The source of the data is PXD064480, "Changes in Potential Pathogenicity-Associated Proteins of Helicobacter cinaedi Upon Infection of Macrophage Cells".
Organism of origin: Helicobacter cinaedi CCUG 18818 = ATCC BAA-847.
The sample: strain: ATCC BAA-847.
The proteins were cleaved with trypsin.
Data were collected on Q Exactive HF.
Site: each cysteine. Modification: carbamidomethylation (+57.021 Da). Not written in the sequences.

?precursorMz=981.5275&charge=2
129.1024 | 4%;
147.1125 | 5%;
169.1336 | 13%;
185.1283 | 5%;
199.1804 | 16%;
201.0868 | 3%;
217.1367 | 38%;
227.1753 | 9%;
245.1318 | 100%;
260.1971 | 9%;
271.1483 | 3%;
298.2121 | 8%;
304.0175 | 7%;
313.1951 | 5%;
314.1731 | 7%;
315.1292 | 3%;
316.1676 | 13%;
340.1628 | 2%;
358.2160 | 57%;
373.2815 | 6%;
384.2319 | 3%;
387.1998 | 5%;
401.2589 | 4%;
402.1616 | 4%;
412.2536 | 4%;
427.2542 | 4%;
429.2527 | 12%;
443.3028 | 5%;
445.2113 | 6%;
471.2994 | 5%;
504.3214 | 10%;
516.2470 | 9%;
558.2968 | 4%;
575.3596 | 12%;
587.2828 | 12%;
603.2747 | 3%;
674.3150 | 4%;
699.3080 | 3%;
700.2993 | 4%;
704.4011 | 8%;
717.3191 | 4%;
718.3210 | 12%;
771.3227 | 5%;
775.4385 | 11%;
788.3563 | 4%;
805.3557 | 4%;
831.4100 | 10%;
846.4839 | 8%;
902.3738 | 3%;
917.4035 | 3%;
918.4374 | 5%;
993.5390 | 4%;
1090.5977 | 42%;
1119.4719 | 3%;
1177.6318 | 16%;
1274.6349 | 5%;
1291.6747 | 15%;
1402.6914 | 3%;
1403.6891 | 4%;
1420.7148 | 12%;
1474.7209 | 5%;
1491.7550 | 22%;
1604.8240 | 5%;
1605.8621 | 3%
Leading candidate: LMLIAENSPFAAEAMILK - near certain, 99%
Modifications: none; Matched intensity: 82%; Source protein: 50S ribosomal protein L22 (HCBAA847_1268, A0AAI8QGC0)
Ions assigned: 245.13: b2 | 358.22: b3 | 1090.60: y10 | 217.14: a2 | 1491.76: y14 | 199.18: internal LI-CO | 1177.63: y11 | 1291.67: y12 | 316.17: internal PFA | 587.28: internal PFAAEA | 1420.71: y13 | 575.36: y5 | 429.25: internal MLIA | 775.44: y7 | 504.32: y4 | 260.20: y2 | 227.18: internal LI | 516.25: internal PFAAE | 846.48: y8 | 298.21: internal LIA | 704.40: y6 | 314.17: internal IAE | 373.28: y3 | 445.21: internal EAMI | 185.13: internal IA | 1474.72: y14-NH3 | 147.11: y1 | 471.30: b4 | 1604.82: y15 | 1274.63: y12-NH3 | 387.20: internal PFAA | 443.30: a4 | 129.10: y1-H2O | 1403.69: y13-NH3 | 402.16: internal AENS | 993.54: y9 | 427.25: internal LIAE | 201.09: internal AE | 315.13: internal AEN | 1402.69: y13-H2O